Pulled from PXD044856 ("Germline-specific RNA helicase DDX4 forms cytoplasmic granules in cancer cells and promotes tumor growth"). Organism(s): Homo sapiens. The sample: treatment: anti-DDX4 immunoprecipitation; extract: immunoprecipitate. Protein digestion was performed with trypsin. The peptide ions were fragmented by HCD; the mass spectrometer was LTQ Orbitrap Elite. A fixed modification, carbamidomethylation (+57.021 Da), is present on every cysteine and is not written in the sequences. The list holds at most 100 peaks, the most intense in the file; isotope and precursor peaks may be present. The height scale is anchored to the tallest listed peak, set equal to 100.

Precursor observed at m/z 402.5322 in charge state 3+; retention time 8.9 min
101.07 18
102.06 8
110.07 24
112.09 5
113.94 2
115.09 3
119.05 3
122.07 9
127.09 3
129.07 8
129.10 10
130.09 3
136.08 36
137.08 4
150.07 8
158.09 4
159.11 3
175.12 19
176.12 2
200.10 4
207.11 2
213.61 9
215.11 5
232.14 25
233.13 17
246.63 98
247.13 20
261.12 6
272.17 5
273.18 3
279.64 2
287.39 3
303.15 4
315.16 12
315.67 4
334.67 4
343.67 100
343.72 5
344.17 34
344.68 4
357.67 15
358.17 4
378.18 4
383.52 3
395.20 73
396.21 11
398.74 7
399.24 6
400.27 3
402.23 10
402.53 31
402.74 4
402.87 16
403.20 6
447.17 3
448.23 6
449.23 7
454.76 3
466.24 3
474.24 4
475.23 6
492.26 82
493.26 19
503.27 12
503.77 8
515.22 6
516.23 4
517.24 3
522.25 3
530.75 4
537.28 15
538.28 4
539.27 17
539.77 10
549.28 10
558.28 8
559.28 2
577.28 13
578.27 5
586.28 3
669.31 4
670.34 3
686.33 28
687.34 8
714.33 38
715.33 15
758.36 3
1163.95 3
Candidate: GAYREHPYGR
Probability: 99%
Mods: none
Matched intensity: 65%
Bonds covered: 7 of 9
Protein match: KH domain-containing, RNA-binding, signal transduction-associated protein 1 (KHDRBS1, Q07666)
Protein positions: 433-442
Measured neutral mass: 1204.575 Da
Fragment annotation: 101.07 a2, 102.06 immonium E, 110.07 immonium H, 112.09 immonium R-NH3, 129.07 b2, 136.08 immonium Y, 137.08 immonium Y 13C, 158.09 y1-NH3, 175.12 y1, 176.12 y1 13C, 215.11 y2-NH3, 232.14 y2, 233.13 internal PY-CO, 246.63 y4(2+), 247.13 y4(2+) 13C, 261.12 internal PY, 315.16 y5(2+), 315.67 y5(2+) 13C, 357.67 b6(2+), 358.17 b6(2+) 13C, 378.18 y3-NH3, 395.20 y3, 396.21 y3 13C, 402.53 parent(3+), 402.87 parent(3+) 13C, 403.20 parent(3+) 13C2, 448.23 b4, 449.23 y7-NH3(2+), 475.23 y4-NH3, 492.26 y4, 493.26 y4 13C, 530.75 y8-NH3(2+), 539.27 y8(2+), 539.77 y8(2+) 13C, 549.28 a5, 577.28 b5, 578.27 b5 13C, 714.33 b6, 715.33 b6 13C, 758.36 y6